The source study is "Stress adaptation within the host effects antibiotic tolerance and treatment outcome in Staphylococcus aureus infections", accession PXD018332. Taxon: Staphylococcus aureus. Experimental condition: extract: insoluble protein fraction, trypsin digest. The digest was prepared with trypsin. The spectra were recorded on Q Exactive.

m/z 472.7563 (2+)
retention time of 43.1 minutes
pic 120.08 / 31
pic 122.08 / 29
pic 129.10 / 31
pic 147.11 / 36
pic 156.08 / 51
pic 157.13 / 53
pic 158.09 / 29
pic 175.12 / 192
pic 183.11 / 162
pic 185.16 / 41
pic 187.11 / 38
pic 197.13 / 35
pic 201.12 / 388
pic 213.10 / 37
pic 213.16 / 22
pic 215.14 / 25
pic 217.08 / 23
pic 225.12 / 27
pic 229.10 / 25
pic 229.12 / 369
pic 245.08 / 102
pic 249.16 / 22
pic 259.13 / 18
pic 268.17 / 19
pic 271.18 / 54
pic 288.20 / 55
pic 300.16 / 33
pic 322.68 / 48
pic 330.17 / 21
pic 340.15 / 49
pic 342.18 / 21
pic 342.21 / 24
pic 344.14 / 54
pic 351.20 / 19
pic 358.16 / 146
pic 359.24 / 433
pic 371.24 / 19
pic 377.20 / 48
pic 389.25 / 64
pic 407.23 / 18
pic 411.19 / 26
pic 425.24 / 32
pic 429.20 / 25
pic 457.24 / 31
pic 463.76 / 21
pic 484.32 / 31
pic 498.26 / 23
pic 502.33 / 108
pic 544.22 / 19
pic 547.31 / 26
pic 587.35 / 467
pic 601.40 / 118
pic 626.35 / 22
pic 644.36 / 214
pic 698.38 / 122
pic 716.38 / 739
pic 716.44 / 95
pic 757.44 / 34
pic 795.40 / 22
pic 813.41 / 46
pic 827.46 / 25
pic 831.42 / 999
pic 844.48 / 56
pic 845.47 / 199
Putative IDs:
* LDELDALR, probability 0.99
Modified residues: none
Mass error: +0.6 ppm
Intensity explained: 56%
Bond coverage: 6 of 7
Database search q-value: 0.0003
Species: Staphylococcus aureus
Stretches of unproven order: L4-D5
Assignments: y1+ 175.12; y2+ 288.20; y3+ 359.24; y5+ 587.35; y7+ 831.42; b2+ 229.12; b3+ 358.16; y1-NH3+ 158.09; y2-NH3+ 271.18; y3-NH3+ 342.21; y4-NH3+ 457.24; y6-H2O+ 698.38; y7-H2O+ 813.41; b3-H2O+ 340.15; a2+ 201.12; a3+ 330.17; int DE-CO 217.08; int DE 245.08; int LDA 300.16; int ELDA 429.20